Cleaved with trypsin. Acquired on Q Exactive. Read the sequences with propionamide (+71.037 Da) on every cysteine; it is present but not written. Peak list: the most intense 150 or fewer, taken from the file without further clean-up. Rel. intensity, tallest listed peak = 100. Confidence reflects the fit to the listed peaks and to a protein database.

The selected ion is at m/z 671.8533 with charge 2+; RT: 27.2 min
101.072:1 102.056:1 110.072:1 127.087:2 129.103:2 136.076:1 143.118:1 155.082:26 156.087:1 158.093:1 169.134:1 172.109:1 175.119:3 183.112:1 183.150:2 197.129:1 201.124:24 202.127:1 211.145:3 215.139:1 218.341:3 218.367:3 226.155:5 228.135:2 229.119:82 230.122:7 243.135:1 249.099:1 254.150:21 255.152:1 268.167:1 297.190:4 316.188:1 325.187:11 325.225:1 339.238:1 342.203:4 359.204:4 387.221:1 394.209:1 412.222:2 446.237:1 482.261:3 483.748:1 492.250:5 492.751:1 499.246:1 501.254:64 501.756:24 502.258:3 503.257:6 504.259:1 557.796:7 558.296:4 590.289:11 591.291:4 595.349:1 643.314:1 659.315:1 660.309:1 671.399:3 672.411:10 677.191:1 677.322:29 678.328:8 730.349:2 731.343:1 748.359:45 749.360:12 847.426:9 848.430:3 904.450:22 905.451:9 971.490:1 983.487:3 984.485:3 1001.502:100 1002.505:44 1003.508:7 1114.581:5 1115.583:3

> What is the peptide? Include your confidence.
VEIPGVASSGSPSR (very high, 99%)

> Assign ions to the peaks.
- y11, 1001.502
- b2, 229.119
- y11++, 501.254
- y8, 748.359
- y11 isotope, 1002.505
- y7, 677.322
- internal PG, 155.082
- a2, 201.124
- y11++ isotope, 501.756
- y10, 904.450
- internal PGV, 254.150
- y8 isotope, 749.360
- internal PGVA, 325.187
- y6, 590.289
- y9, 847.426
- y10 isotope, 905.451
- y7 isotope, 678.328
- y12++, 557.796
- b2 isotope, 230.122
- y11 2nd isotope, 1003.508
- y5, 503.257
- y12, 1114.581
- y11-H2O++, 492.250
- y3, 359.204
- b3, 342.203
- y12++ isotope, 558.296
- y6 isotope, 591.291
- y1, 175.119
- y9 isotope, 848.430
- y12 isotope, 1115.583
- y11-H2O isotope, 984.485
- y11++ 2nd isotope, 502.258
- internal IP, 211.145
- y11-H2O, 983.487
- internal PG-CO, 127.087
- internal IP-CO, 183.150
- y8-H2O, 730.349
- internal PGVAS, 412.222
- internal GVA, 228.135
- internal PGV isotope, 255.152
- y4, 446.237
- internal IPG, 268.167
- y5 isotope, 504.259
- internal EI, 243.135
- a2 isotope, 202.127
- y11-H2O++ isotope, 492.751
- imm E, 102.056
- b6, 595.349
- y7-H2O, 659.315
- internal EI-CO, 215.139
- internal PG isotope, 156.087
- y1-NH3, 158.093

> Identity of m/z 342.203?
The peak at m/z 342.203 is the ion b3, which here means the first 3 residues (VEI), charge 1+.

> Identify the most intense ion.
The peak at m/z 1001.502 is y11: the last 11 residues (PGVASSGSPSR), charge 1+.